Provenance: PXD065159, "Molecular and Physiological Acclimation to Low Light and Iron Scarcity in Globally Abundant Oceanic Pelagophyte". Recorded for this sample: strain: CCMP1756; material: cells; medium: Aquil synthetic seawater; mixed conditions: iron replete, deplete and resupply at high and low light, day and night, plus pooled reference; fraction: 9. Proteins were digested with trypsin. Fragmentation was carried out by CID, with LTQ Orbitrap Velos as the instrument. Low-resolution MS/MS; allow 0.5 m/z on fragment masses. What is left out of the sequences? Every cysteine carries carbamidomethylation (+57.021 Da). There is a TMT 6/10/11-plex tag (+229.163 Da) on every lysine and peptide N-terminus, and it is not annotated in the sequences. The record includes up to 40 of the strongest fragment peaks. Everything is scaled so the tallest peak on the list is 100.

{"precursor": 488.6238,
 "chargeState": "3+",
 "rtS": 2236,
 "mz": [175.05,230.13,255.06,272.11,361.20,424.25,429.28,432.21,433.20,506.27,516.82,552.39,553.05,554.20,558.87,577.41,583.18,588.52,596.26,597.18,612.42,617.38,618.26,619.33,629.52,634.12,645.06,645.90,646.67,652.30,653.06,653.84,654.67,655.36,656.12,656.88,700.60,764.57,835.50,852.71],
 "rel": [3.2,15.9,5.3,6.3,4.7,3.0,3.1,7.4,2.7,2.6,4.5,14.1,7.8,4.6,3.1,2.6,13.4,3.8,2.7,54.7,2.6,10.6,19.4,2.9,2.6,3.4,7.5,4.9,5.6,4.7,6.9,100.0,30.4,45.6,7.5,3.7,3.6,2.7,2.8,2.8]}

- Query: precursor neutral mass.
  The calculation (m/z − 1.00728) × 3 returns 1462.850 Da.

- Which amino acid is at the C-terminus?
  That is arginine (R).

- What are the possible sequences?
  MAGQFAKPR
Posterior probability: 0.99

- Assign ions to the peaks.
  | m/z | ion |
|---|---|
| 175.05 | y1 |
| 272.11 | y2 |
| 361.20 | b1 |
| 424.25 | y5^2+ |
| 432.21 | b2 |
| 433.20 | b2 13C |
| 516.82 | y7^2+ |
| 552.39 | y8^2+ |
| 597.18 | b7^2+ |
| 612.42 | y3-NH3 |
| 617.38 | b4 |
| 629.52 | y3 |
| 700.60 | y4 |
| 764.57 | b5 |
| 835.50 | b6 |

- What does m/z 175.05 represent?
  m/z: 175.05 | Ion: y1 | Description: the last residue (R), charge 1+